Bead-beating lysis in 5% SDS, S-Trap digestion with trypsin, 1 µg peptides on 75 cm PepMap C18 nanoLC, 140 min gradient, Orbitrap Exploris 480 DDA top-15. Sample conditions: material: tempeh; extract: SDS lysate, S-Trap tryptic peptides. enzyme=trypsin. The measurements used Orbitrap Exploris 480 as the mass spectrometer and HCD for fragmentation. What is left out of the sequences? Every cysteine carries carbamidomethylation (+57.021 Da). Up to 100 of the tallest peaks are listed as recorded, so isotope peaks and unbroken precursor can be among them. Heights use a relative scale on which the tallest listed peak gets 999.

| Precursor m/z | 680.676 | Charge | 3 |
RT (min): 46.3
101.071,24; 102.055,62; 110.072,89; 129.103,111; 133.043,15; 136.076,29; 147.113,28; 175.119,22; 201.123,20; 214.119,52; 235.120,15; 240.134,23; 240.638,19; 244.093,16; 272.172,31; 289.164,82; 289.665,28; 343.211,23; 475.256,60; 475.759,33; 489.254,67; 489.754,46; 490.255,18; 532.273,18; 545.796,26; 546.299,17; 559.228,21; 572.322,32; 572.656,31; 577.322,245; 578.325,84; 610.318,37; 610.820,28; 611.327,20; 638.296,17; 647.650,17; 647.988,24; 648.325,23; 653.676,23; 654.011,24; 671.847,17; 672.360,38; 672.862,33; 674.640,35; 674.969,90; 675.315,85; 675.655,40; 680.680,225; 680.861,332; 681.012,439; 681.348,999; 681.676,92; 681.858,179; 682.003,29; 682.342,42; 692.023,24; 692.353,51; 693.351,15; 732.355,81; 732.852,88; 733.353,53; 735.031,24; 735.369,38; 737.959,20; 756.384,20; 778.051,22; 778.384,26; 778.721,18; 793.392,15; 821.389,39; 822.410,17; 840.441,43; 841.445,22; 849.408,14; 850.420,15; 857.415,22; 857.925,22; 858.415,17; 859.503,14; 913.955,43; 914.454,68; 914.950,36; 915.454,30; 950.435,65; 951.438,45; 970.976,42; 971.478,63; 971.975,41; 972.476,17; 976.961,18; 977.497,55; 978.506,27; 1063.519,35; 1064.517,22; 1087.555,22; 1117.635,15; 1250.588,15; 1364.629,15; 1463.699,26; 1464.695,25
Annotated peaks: 102.055 = immonium E, 110.072 = immonium H, 175.119 = y1, 214.119 = b2, 235.120 = internal PH, 272.172 = y2, 289.164 = y5 2+, 289.665 = y5 2+ 13C, 343.211 = y3, 489.254 = b8 2+, 489.754 = b8 2+ 13C, 490.255 = b8 2+ 13C2, 545.796 = b9 2+, 546.299 = b9 2+ 13C, 577.322 = y5, 578.325 = y5 13C, 610.318 = b10 2+, 610.820 = b10 2+ 13C, 611.327 = b10 2+ 13C2, 647.650 = y16 3+, 647.988 = y16 3+ 13C, 648.325 = y16 3+ 13C2, 680.680 = parent 3+, 681.012 = parent 3+ 13C, 681.348 = parent 3+ 13C2, 681.676 = parent 3+ 13C3, 692.353 = y6, 693.351 = y6 13C, 732.355 = b12 2+, 732.852 = b12 2+ 13C, 733.353 = b12 2+ 13C2, 821.389 = y7, 840.441 = b7, 841.445 = b7 13C, 849.408 = b14 2+, 857.415 = y14 2+, 913.955 = y15 2+, 914.454 = y15 2+ 13C, 914.950 = y15 2+ 13C2, 915.454 = y15 2+ 13C3, 950.435 = y8, 951.438 = y8 13C, 970.976 = y16 2+, 971.478 = y16 2+ 13C, 971.975 = y16 2+ 13C2, 972.476 = y16 2+ 13C3, 977.497 = b8, 978.506 = b8 13C, 1063.519 = y9, 1064.517 = y9 13C, 1463.699 = b12, 1464.695 = b12 13C
Plausible peptides:
1. VNLERPMHLEEDPHAPR | 0.99
Chemical formula: C87H138N28O27S | Monoisotopic mass: 2039.0007 Da | Matched intensity: 68% | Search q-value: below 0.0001